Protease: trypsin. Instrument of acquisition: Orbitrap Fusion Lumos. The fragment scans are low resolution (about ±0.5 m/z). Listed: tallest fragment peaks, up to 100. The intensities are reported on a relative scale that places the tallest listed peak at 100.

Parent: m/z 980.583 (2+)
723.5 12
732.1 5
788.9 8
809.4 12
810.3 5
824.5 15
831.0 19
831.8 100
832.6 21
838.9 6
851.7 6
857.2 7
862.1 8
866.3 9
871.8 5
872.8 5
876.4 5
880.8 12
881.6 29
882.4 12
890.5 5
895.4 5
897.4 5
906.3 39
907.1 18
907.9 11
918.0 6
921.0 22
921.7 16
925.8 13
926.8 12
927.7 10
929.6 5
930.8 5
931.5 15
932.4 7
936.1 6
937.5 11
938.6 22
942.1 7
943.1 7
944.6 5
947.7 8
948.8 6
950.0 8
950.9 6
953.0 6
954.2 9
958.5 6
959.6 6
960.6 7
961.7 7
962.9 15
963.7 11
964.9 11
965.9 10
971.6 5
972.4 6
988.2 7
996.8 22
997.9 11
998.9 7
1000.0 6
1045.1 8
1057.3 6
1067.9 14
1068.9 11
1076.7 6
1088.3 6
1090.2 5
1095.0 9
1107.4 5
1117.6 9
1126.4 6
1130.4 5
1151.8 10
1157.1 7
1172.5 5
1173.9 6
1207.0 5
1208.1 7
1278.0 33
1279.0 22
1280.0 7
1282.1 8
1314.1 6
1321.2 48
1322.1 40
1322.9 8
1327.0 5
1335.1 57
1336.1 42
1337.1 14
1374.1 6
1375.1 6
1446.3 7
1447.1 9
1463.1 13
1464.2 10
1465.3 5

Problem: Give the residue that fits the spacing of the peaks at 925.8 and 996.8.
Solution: For a gap of 71.0, the match is alanine (A), with residue mass 71.0.

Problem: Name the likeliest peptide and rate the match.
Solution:
- SLLALQGPLAASTLQHLVK (secure)

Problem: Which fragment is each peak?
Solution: {"788.9": "y15++", "838.9": "y7", "880.8": "y17++", "925.8": "y8", "937.5": "y18++", "947.7": "b10-NH3", "948.8": "b10-NH3 M+1", "964.9": "b10", "996.8": "y9", "997.9": "y9 M+1", "1067.9": "y10", "1068.9": "y10 M+1", "1207.0": "b13-NH3", "1278.0": "y12", "1279.0": "y12 M+1", "1335.1": "y13", "1336.1": "y13 M+1", "1447.1": "b15-H2O", "1463.1": "y14", "1464.2": "y14 M+1"}

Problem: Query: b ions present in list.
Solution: b10.

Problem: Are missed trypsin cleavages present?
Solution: The peptide contains none.